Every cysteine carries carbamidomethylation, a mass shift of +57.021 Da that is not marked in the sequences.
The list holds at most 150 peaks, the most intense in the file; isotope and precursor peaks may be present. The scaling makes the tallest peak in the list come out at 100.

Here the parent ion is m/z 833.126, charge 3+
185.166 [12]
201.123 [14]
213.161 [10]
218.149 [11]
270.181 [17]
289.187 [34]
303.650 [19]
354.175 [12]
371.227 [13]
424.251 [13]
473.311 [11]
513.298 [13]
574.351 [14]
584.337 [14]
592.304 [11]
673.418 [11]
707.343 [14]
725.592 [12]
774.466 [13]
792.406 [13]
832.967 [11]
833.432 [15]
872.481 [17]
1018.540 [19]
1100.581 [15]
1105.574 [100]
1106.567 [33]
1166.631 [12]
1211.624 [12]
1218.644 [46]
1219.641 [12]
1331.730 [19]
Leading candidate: GIVTAAASPAANAALLSDETVTALAAK
Probability correct: 0.99
Molecular formula: C108H185N29O38 | Intensity explained: 71% | Bonds covered: 14 of 26 | Protein: Aldo/keto reductase (RAM_25335, A0A9R0UAD8) | Protein's organism: Amycolatopsis mediterranei | Order not fixed by the main ion series: G1-V3, S8-A14, D18-E19, A23-L24, A26-K27
Fragment assignments: 1105.574 [y11+] | 1218.644 [y12+] | 289.187 [y3+] | 1018.540 [y10+] | 1331.730 [y13+] | 270.181 [b3+] | 574.351 [y6+] | 584.337 [b7+] | 201.123 [y2-NH3+] | 774.466 [y8+] | 513.298 [b6+] | 371.227 [b4+] | 424.251 [b5-H2O+] | 354.175 [PAAN internal] | 185.166 [IV-CO internal] | 1166.631 [b14+] | 1219.641 [y12+ isotope] | 473.311 [y5+] | 673.418 [y7+] | 218.149 [y2+] | 213.161 [IV internal]

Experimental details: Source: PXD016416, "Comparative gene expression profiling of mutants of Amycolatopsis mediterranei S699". Organism of origin: Amycolatopsis mediterranei S699. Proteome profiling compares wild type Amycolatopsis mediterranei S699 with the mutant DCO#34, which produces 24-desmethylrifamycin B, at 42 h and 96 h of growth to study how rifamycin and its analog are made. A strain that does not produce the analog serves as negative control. Conditions of this sample: material: cells. Protease: trypsin. Data acquired on Q Exactive.